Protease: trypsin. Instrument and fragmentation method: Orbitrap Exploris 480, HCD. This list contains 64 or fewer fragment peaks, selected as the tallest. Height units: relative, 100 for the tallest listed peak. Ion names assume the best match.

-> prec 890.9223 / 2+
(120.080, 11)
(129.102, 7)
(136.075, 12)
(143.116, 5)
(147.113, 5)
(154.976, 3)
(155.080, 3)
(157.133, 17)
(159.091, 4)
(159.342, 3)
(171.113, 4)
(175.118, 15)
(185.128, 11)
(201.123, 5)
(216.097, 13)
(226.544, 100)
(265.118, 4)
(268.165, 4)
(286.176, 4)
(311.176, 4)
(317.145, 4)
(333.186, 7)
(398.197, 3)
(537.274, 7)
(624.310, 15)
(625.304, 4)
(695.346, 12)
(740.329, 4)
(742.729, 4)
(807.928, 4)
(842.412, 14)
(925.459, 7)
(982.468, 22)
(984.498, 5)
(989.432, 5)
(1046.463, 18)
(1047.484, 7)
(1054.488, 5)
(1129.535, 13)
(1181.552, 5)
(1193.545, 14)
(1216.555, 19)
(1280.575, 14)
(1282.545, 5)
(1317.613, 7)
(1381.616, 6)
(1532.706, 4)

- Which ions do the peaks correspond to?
  175.118 → y1
333.186 → y3
537.274 → y5
624.310 → y6
695.346 → y7
842.412 → y8
989.432 → y9
1046.463 → y10
1193.545 → y11
1280.575 → y12
1381.616 → y13
185.128 → b2
286.176 → b3
982.468 → y10-CH4SO
1129.535 → y11-CH4SO
1317.613 → y13-CH4SO
1532.706 → y15-CH4SO
268.165 → b3-H2O
157.133 → a2
216.097 → int ASG
317.145 → int TNT
120.080 → Imm-F

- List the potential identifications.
  ALTNTSFGM[Oxidation]FASGFGTR
Estimated probability: 0.99